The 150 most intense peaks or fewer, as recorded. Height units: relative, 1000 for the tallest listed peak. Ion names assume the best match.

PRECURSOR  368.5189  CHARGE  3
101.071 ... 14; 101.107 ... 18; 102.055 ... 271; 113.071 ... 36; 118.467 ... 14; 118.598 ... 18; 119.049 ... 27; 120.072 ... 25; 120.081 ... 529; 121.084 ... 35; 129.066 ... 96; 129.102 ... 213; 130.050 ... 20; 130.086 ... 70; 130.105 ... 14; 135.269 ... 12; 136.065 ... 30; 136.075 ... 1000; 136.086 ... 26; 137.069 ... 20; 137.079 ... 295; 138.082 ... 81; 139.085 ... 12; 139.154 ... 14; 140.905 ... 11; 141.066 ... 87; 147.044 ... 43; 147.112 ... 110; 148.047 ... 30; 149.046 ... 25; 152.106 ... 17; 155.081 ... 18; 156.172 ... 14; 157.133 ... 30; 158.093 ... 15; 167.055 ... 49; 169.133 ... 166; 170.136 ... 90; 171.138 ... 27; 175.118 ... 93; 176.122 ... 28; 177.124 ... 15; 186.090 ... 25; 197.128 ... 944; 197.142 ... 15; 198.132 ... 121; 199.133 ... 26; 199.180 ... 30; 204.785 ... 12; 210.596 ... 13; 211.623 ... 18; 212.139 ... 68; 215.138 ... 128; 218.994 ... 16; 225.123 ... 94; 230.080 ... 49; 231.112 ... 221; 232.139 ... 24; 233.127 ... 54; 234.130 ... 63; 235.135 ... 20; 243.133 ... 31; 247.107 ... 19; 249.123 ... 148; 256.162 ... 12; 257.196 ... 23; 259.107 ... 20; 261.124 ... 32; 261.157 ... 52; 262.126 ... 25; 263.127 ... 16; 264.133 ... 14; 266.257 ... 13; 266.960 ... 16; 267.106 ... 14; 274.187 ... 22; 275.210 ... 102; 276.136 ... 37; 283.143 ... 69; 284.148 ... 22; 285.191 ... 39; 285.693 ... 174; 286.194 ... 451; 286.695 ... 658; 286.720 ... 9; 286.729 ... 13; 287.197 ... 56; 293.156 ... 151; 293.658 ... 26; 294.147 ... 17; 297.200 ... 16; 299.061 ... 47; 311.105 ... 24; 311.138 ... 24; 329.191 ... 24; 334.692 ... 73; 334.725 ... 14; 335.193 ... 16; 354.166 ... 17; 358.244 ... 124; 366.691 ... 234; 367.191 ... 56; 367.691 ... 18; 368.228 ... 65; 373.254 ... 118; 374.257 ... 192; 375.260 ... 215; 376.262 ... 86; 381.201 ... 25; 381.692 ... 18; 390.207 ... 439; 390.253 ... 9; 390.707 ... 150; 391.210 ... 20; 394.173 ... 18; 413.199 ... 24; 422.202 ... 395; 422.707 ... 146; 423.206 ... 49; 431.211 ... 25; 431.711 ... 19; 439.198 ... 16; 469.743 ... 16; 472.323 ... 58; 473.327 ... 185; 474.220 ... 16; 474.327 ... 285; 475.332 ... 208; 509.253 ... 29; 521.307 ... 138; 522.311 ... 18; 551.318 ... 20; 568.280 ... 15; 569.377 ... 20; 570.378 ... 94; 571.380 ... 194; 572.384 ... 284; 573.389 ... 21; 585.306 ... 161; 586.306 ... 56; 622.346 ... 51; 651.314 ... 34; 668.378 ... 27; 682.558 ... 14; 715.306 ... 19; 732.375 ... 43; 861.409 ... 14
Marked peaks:
ion	m/z
immonium Y	136.08
immonium F	120.08
y6-H2O^2	422.20
immonium Y isotope	137.08
a1	102.06
y5^2	366.69
y1-H2O	129.10
y4	585.31
y4^2	293.16
y6-H2O^2 isotope	422.71
y4-CH4SO	521.31
a2	215.14
y3-CH4SO	358.24
y1	147.11
y2	275.21
b2-H2O	225.12
immonium Y 2nd isotope	138.08
y5-CH4SO^2	334.69
y1-NH3	130.09
y4 isotope	586.31
y5^2 isotope	367.19
y4-CH4SO^2	261.16
y6-H2O^2 2nd isotope	423.21
y5	732.38
immonium F isotope	121.08
b2	243.13
y5-CH4SO	668.38
y4^2 isotope	293.66
y6^2	431.21
y2-H2O	257.20
y6^2 isotope	431.71
y5^2 2nd isotope	367.69
y4-CH4SO isotope	522.31
immonium K	101.11
y3^2	211.62
b3-H2O	354.17
y5-CH4SO^2 isotope	335.19
int YM[Oxidation]K	439.20
y4-NH3	568.28
y6	861.41
y1-H2O isotope	130.11
immonium Y 3rd isotope	139.09
Likeliest peptide: ELEFYM[Oxidation]KK 0.99
Mods: oxidation on M6
Chemical formula: C51H78N10O15S
Theoretical neutral mass: 1102.5369 Da
Error: -1.8 ppm
Taxon: Marchantia polymorpha
Measured neutral mass: 1102.535 Da
Order not shown by the fragments: E1-L2

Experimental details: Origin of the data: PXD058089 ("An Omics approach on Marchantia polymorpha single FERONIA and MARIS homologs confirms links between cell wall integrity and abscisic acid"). organism=Marchantia polymorpha. Experimental condition: run type: fraction series; material: thallus with rhizoids; pooled conditions: Tak-1, Tak-2, Mpfer-1, Mpmri-1; extract: strong cation exchange fractionation; fraction: SCX fraction 8. Digestion: trypsin. Spectra were acquired by HCD fragmentation; the instrument was Q Exactive Plus.